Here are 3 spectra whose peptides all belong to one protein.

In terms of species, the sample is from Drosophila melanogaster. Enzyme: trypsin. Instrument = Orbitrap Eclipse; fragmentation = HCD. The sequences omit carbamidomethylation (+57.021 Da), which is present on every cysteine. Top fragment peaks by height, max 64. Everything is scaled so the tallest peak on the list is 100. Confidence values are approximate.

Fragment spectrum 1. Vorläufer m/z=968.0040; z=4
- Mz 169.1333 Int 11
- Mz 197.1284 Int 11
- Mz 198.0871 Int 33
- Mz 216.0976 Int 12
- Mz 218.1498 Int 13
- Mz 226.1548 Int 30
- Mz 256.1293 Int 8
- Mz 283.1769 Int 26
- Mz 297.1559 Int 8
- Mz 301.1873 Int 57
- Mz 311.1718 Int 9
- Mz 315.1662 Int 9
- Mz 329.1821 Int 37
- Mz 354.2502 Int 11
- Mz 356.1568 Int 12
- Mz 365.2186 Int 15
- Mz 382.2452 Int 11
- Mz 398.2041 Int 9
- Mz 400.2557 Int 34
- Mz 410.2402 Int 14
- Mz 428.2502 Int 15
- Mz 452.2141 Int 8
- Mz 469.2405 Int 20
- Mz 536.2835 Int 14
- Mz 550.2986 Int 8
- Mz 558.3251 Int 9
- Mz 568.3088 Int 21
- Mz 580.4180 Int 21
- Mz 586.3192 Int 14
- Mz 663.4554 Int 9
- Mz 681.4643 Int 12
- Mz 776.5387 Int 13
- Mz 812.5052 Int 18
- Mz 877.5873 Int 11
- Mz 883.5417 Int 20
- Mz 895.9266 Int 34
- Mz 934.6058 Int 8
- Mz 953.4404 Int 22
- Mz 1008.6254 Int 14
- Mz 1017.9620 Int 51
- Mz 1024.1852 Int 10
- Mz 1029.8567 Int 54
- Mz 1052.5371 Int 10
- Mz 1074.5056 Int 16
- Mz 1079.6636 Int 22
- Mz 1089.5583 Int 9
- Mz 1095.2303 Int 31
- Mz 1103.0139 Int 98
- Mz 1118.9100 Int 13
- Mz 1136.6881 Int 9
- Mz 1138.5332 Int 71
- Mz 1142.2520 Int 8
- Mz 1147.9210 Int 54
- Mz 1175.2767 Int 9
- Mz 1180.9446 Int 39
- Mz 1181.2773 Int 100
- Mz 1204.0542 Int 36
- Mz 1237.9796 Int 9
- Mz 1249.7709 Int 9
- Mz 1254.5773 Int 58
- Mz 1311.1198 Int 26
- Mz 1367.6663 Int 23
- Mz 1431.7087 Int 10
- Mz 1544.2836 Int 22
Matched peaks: PV-28 internal at 169.1333; PV internal at 197.1284; b3-18 at 198.0871; b3 at 216.0976; y2 at 218.1498; PK internal at 226.1548; SAP internal at 256.1293; a4 at 301.1873; b4-18 at 311.1718; b4 at 329.1821; PKK internal at 354.2502; y3 at 365.2186; a5 at 400.2557; b5-18 at 410.2402; b5 at 428.2502; y5 at 536.2835; a7 at 558.3251; b7-18 at 568.3088; PKKLL internal at 580.4180; b7 at 586.3192; PVPKKL internal at 663.4554; PKKLLT internal at 681.4643; y17^2 at 895.9266; y18^2 at 953.4404; y19^2 at 1017.9620; y29^3 at 1029.8567; y11 at 1052.5371; y20^2 at 1074.5056; y31^3 at 1095.2303; y21^2 at 1103.0139; y32^3 at 1118.9100; y22^2 at 1138.5332; y33^3 at 1147.9210; y34^3 at 1180.9446; y34^3 iso1 at 1181.2773; y23^2 at 1204.0542; y24^2 at 1254.5773; y25^2 at 1311.1198; y26^2 at 1367.6663; y27^2 at 1431.7087; y29^2 at 1544.2836
Candidate sequences:
1) GTGIVSAPVPKKLLTMAGIEDCYTSARGSTGTLGNFAK	firm, 99%

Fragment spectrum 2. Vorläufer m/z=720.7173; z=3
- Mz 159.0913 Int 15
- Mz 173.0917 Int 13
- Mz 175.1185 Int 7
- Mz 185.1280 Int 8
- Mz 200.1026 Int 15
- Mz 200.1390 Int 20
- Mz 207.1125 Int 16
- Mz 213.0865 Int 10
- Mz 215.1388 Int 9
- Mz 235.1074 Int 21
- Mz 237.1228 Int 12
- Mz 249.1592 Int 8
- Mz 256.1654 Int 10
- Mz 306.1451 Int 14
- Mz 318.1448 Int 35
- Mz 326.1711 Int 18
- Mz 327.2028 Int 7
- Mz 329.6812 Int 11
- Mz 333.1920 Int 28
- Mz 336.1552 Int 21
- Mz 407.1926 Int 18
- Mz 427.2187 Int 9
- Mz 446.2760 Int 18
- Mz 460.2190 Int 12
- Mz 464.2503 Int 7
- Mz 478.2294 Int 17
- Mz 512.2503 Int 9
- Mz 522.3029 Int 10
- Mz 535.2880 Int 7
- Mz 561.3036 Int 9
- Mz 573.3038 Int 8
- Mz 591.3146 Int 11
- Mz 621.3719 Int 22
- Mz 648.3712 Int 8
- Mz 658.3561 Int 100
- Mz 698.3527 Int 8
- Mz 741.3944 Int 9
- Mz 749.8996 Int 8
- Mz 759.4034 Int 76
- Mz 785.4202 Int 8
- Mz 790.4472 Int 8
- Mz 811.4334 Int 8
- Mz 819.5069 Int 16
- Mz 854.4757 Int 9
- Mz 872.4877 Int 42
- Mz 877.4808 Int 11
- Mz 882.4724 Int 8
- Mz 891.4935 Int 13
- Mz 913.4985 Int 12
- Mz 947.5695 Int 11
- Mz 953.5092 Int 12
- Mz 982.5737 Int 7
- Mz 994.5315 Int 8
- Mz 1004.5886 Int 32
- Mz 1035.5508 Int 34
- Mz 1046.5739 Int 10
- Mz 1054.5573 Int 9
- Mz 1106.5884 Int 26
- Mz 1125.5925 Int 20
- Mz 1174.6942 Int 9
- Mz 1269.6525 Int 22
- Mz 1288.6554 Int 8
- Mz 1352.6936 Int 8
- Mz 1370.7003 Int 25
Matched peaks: immonium W at 159.0913; b2 at 173.0917; AI internal at 185.1280; AK internal at 200.1390; YA-28 internal at 207.1125; PD internal at 213.0865; LT internal at 215.1388; YA internal at 235.1074; AAI internal at 256.1654; YAA internal at 306.1451; b3-18 at 318.1448; PDL internal at 326.1711; AAIA internal at 327.2028; y5^2 at 329.6812; y2 at 333.1920; b3 at 336.1552; b4 at 407.1926; LTPD internal at 427.2187; y3 at 446.2760; b5-18 at 460.2190; AKTY internal at 464.2503; b5 at 478.2294; PDLW internal at 512.2503; y4 at 561.3036; b6-18 at 573.3038; b6 at 591.3146; y5 at 658.3561; y6-18 at 741.3944; y12^2 at 749.8996; y6 at 759.4034; y13^2 at 785.4202; b8 at 790.4472; y7-18 at 854.4757; y7 at 872.4877; y15^2 at 877.4808; b9 at 891.4935; y17^2 at 994.5315; y8 at 1035.5508; b10 at 1054.5573; y9 at 1106.5884; b11 at 1125.5925; y10 at 1269.6525; b12 at 1288.6554; y11-18 at 1352.6936; y11 at 1370.7003
Candidate sequences:
1) ATYAAIAKTYAYLTPDLWK	firm, 99%

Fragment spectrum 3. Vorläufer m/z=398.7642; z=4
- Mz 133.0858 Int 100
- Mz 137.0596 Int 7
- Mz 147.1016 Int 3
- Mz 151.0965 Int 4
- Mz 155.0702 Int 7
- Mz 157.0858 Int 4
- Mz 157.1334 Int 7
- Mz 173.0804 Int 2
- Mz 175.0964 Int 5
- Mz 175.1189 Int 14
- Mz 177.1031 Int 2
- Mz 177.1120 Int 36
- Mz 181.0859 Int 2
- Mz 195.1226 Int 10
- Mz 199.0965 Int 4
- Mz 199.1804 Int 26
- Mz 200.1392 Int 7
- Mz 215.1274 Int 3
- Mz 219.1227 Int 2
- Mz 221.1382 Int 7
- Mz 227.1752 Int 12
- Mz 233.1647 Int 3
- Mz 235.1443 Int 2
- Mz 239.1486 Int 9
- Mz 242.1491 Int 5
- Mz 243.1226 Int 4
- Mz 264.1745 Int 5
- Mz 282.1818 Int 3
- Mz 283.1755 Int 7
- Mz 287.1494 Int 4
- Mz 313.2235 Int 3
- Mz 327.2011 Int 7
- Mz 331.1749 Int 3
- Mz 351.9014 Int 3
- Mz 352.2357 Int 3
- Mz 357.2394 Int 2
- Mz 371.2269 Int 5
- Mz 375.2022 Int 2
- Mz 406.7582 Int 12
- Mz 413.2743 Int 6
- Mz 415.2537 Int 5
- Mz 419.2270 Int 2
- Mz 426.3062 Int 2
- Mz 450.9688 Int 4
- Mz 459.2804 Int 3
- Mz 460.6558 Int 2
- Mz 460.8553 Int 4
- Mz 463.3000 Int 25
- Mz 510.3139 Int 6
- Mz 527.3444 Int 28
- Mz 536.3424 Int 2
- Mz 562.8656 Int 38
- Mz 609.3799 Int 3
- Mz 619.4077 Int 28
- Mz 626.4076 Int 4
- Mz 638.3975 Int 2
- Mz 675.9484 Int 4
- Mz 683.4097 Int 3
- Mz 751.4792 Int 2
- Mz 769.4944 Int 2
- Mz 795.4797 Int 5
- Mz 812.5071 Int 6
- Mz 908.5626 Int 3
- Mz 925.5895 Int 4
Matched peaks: y1 at 175.1189; b3 at 242.1491; y4^2 at 264.1745; LAK internal at 313.2235; y9^3 at 351.9014; y9^3 iso1 at 352.2357; y7^2 at 406.7582; y11^3 at 413.2743; ILAK internal at 426.3062; y12^3 at 450.9688; y8^2 at 463.3000; y4-17 at 510.3139; y4 at 527.3444; y10^2 at 562.8656; y5-17 at 609.3799; y11^2 at 619.4077; y5 at 626.4076; y12^2 at 675.9484; y7-17 at 795.4797; y7 at 812.5071; y8-17 at 908.5626; y8 at 925.5895
Candidate sequences:
1) GAIILAKLSVVPVRR	firm, 99%

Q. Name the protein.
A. Small ribosomal subunit protein uS5 (RpS2, P31009).

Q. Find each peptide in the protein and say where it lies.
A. GAIILAKLSVVPVRR (136-150), GTGIVSAPVPKKLLTMAGIEDCYTSARGSTGTLGNFAK (184-221), ATYAAIAKTYAYLTPDLWK (222-240).

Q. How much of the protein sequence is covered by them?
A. Of the 267 residues in the protein, the peptides cover 72, or 27%.